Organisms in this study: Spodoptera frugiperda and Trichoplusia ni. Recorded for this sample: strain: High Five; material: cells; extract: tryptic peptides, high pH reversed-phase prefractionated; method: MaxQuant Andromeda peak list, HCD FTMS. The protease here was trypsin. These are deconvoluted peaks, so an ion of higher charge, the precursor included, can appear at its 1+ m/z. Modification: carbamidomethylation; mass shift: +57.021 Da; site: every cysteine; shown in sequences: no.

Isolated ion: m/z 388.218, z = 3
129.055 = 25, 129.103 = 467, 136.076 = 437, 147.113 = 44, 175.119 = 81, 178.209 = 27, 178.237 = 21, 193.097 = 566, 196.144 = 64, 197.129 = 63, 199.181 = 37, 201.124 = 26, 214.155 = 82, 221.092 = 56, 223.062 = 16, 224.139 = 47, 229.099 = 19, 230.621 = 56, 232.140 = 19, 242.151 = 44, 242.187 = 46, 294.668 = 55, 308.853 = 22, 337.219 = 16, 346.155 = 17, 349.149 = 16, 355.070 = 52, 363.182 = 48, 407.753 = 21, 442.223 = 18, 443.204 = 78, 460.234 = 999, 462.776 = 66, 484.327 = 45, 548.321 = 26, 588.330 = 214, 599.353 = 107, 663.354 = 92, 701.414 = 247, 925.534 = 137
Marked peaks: 175.119 y1 +R | 232.140 y2 +G | 363.182 y3 +M | 460.234 y4 +P | 230.621 y4^2 | 588.330 y5 +K | 294.668 y5^2 | 701.414 y6 +L | 407.753 y7^2 +L | 221.092 b2 +GY | 349.149 b3 +Q | 346.155 y3-17 | 442.223 y4-18 | 443.204 y4-17 | 925.534 y8-17 | 193.097 a2 | 214.155 int. QL-28 | 229.099 int. PM | 242.151 int. QL | 242.187 int. LK | 136.076 imm. Y
Candidate: GYQLLKPMGR 0.99
Modifications: none
Share of listed intensity explained: 72%
Cleavages seen: 8 of 9
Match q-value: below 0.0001
Observed mass: 1161.632 Da
Order not shown by the fragments: G1-Y2